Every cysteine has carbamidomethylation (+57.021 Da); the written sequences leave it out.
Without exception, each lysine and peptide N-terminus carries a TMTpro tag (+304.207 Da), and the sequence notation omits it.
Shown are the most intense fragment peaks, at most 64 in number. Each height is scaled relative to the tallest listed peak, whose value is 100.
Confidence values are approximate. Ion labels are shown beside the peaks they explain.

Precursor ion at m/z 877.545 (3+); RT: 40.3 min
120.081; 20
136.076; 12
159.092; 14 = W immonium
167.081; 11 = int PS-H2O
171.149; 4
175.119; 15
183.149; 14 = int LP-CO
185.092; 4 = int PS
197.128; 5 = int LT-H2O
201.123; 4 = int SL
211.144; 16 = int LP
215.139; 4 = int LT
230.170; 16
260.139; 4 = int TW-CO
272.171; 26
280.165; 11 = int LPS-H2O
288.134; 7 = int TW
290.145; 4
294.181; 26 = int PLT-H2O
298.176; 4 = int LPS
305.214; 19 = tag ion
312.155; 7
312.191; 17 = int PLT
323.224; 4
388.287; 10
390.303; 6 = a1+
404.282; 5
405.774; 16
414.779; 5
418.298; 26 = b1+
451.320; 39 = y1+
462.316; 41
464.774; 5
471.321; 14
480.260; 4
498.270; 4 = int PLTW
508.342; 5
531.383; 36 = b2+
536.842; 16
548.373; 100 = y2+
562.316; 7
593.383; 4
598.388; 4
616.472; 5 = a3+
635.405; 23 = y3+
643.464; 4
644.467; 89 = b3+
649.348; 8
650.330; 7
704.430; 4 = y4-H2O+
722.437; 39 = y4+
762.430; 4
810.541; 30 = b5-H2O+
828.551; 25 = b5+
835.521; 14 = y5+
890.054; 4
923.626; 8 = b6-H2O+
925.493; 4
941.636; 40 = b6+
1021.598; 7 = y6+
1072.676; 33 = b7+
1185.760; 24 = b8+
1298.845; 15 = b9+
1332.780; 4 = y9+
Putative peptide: IILPSLMLLPLTWLSSPK, probability 0.99
Modifications: only the fixed ones
Calculated monoisotopic mass: 2629.6142 Da
Backbone bonds with an ion: 14 of 17
Precursor neutral mass: 2629.613 Da

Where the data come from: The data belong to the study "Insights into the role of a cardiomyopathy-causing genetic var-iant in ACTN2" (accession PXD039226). Organism: Mus musculus. The sample: strain: C57BL/6J; material: embryonic heart ventricle; time: embryonic day 15.5; multiplexed genotypes: wild type and homozygous Actn2 p.Met228Thr (6 each). Digestion of the proteins employed trypsin. Measured on Q Exactive HF.